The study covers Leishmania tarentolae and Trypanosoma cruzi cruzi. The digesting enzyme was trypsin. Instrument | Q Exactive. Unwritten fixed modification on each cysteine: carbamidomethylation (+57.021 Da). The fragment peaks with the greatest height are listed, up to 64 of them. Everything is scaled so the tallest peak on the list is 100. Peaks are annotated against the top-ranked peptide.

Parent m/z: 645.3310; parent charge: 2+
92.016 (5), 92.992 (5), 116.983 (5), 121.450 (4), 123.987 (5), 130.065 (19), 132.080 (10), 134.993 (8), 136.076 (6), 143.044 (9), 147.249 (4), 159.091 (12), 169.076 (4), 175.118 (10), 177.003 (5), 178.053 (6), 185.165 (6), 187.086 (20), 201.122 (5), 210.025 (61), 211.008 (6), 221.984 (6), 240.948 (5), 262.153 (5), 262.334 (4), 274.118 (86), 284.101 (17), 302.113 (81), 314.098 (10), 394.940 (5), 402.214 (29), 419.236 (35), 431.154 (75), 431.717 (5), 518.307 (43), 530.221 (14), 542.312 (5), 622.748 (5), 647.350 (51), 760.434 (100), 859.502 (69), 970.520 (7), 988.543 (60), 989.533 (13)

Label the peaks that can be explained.
175.118 [y1+ +R]; 419.236 [y3+ +PF]; 518.307 [y4+ +V]; 647.350 [y5+ +E]; 760.434 [y6+ +I]; 859.502 [y7+ +V]; 988.543 [y8+ +E]; 302.113 [b2+ +DW]; 431.154 [b3+ +E]; 530.221 [b4+ +V]; 402.214 [y3-NH3+]; 284.101 [b2-H2O+]; 274.118 [a2+]; 159.091 [Imm-W]

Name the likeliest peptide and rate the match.
DWEVIEVPFR
Confidence: 0.99
Other contenders: none in contention

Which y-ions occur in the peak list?
y1, y3, y4, y5, y6, y7 and y8.

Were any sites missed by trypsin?
None were missed.